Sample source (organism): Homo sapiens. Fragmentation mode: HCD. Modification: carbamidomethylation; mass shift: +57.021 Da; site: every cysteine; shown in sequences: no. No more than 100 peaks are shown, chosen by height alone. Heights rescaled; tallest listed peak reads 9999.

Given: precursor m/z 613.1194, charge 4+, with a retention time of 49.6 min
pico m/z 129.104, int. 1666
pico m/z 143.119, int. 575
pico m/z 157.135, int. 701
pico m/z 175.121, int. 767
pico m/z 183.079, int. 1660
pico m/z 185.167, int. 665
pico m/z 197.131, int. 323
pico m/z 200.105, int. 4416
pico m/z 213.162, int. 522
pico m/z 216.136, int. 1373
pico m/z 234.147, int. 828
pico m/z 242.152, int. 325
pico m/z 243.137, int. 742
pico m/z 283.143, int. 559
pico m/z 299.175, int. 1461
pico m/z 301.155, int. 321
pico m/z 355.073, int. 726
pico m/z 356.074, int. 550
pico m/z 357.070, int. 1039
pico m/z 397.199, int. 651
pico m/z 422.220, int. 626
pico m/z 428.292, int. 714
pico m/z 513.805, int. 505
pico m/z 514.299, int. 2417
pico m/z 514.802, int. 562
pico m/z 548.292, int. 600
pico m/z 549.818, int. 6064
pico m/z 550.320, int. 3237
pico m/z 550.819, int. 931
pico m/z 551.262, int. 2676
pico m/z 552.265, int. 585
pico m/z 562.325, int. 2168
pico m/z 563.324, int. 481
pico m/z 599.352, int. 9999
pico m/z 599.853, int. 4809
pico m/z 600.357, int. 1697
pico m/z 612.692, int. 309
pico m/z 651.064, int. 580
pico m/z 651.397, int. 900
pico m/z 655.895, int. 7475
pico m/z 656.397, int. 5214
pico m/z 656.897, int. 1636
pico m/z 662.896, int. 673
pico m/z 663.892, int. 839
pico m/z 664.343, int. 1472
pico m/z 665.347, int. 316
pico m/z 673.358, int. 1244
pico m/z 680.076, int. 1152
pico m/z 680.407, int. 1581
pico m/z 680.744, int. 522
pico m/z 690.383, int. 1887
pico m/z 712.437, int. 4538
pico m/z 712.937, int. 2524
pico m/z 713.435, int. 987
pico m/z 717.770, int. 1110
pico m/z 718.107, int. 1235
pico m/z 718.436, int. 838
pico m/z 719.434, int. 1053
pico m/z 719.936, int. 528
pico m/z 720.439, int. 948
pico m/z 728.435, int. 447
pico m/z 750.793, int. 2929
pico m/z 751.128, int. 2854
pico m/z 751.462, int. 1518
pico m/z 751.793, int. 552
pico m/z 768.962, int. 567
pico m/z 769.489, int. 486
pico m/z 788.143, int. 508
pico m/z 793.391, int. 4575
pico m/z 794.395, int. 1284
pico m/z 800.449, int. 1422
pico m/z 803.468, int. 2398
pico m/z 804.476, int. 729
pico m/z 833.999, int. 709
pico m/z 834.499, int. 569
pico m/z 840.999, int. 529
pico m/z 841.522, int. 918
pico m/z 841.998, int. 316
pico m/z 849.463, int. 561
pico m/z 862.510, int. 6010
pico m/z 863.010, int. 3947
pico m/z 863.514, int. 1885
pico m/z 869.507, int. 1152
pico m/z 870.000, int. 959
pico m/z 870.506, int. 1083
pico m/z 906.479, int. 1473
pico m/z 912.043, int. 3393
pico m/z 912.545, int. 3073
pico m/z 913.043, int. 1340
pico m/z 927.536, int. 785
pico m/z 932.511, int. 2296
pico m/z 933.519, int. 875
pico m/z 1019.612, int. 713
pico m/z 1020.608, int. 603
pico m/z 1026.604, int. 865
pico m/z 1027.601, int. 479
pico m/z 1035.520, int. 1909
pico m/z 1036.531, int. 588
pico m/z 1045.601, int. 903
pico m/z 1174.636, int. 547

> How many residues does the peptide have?
Number of residues: 24.

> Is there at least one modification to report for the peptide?
The answer is no.

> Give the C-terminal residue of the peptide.
Residue: arginine (R).

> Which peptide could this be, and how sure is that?
AQVLSKVGGSVLLVAARPPGFQVR (99%)

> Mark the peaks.
| m/z | ion |
|---|---|
| 175.121 | y_1+ |
| 183.079 | b_2-NH3+ |
| 185.167 | int. VL-CO |
| 200.105 | b_2+ |
| 213.162 | int. VL |
| 216.136 | int. SK |
| 242.152 | int. VAA |
| 299.175 | b_3+ |
| 301.155 | int. VGGS |
| 428.292 | int. VLSK |
| 513.805 | b_11++ |
| 514.299 | y_9++ |
| 514.802 | y_9++ isotope |
| 549.818 | y_10++ |
| 550.320 | y_10++ isotope |
| 550.819 | y_10++ 2nd isotope |
| 599.352 | y_11++ |
| 599.853 | y_11++ isotope |
| 600.357 | y_11++ 2nd isotope |
| 651.064 | y_19+++ |
| 651.397 | y_19+++ isotope |
| 655.895 | y_12++ |
| 656.397 | y_12++ isotope |
| 656.897 | y_12++ 2nd isotope |
| 680.076 | y_20+++ |
| 680.407 | y_20+++ isotope |
| 680.744 | y_20+++ 2nd isotope |
| 712.437 | y_13++ |
| 712.937 | y_13++ isotope |
| 713.435 | y_13++ 2nd isotope |
| 717.770 | y_21+++ |
| 718.107 | y_21+++ isotope |
| 718.436 | y_21+++ 2nd isotope |
| 750.793 | y_22+++ |
| 751.128 | y_22+++ isotope |
| 751.462 | y_22+++ 2nd isotope |
| 751.793 | y_22+++ 3rd isotope |
| 800.449 | y_7+ |
| 833.999 | y_16++ |
| 834.499 | y_16++ isotope |
| 862.510 | y_17++ |
| 863.010 | y_17++ isotope |
| 863.514 | y_17++ 2nd isotope |
| 912.043 | y_18++ |
| 912.545 | y_18++ isotope |
| 913.043 | y_18++ 2nd isotope |
| 927.536 | b_10+ |
| 1019.612 | y_20++ |
| 1026.604 | b_11+ |
| 1027.601 | b_11+ isotope |

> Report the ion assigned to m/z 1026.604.
Ion: b_11+. m/z: 1026.604. Corresponds to the first 11 residues (AQVLSKVGGSV), charge 1+.

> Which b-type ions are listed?
b2, b3, b10 and b11.

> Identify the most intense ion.
m/z 599.352, ion y_11++, the last 11 residues (VAARPPGFQVR), charge 2+.

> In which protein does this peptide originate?
SLAM family member 8 (SLAMF8, Q9P0V8), residues 23 to 46.